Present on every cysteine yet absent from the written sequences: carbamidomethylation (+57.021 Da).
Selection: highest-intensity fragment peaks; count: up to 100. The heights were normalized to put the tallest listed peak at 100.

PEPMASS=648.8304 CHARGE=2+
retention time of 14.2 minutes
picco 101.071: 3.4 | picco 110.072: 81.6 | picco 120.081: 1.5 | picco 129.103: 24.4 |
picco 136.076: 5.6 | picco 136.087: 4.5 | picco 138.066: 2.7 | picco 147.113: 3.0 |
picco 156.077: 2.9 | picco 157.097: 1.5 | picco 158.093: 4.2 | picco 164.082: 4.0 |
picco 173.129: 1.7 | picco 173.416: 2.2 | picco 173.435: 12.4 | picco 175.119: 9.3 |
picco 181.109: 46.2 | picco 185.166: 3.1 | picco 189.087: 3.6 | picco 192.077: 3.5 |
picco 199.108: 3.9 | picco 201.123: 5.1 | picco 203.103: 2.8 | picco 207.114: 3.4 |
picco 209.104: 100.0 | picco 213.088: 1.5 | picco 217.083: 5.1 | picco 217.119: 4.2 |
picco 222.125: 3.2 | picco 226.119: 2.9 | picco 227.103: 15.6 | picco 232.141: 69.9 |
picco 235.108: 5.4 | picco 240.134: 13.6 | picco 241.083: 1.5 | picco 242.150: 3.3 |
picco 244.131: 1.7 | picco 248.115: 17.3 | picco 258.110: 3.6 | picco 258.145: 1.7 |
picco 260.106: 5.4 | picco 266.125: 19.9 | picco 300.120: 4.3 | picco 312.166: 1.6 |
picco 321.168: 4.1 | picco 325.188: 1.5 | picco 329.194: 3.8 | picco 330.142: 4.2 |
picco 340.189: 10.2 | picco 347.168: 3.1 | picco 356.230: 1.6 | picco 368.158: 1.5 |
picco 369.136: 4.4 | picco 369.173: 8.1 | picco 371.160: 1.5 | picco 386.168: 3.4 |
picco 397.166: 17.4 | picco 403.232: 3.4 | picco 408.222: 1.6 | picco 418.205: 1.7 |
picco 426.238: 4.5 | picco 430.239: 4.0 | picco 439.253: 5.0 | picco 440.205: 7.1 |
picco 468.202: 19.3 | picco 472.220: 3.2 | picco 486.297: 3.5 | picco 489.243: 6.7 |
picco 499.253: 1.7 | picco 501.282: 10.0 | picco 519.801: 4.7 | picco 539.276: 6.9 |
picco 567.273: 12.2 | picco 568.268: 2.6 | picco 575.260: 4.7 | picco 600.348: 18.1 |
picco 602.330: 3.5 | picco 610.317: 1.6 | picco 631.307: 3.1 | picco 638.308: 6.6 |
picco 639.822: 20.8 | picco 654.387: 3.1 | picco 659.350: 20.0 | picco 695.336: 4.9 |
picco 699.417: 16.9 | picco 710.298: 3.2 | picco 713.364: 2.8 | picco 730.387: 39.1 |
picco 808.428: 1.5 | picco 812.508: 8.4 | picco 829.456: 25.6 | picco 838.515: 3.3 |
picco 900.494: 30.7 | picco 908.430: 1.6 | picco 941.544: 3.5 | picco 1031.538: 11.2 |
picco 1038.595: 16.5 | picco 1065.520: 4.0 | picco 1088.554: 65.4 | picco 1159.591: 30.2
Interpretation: HAGMAVAGLAADGR
Confidence in the match: 99%
Next best: none found
Chemical formula: C53H89N19O17S; Monoisotopic mass: 1295.6405 Da; Error: +4.5 ppm; Matched intensity: 70%; Backbone bonds with an ion: 13 of 13; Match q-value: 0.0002; From protein: Proteasome subunit alpha type-3 (PAG1, O23715); Protein's organism: Arabidopsis thaliana; Measured neutral mass: 1295.646 Da
Fragment ions: 110.072 -> immonium H | 158.093 -> y(1)-NH3 | 175.119 -> y(1) | 181.109 -> a(2) | 209.104 -> b(2) | 232.141 -> y(2) | 242.150 -> int. AVA | 248.115 -> b(3)-H2O | 258.110 -> int. AAD | 260.106 -> int. AGM | 266.125 -> b(3) | 330.142 -> y(3)-NH3 | 347.168 -> y(3) | 369.173 -> a(4) | 397.166 -> b(4) | 418.205 -> y(4) | 440.205 -> a(5) | 468.202 -> b(5) | 472.220 -> y(5)-NH3 | 489.243 -> y(5) | 539.276 -> a(6) | 567.273 -> b(6) | 602.330 -> y(6) | 610.317 -> a(7) | 638.308 -> b(7) | 639.822 -> precursor-H2O 2+ | 659.350 -> y(7) | 695.336 -> b(8) | 713.364 -> y(8)-NH3 | 730.387 -> y(8) | 829.456 -> y(9) | 900.494 -> y(10) | 1031.538 -> y(11) | 1065.520 -> b(12) | 1088.554 -> y(12) | 1159.591 -> y(13)

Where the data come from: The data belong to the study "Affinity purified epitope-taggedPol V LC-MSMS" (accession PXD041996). Sample species: Arabidopsis thaliana. Protease used: trypsin. Acquisition details: instrument Q Exactive, fragmentation HCD.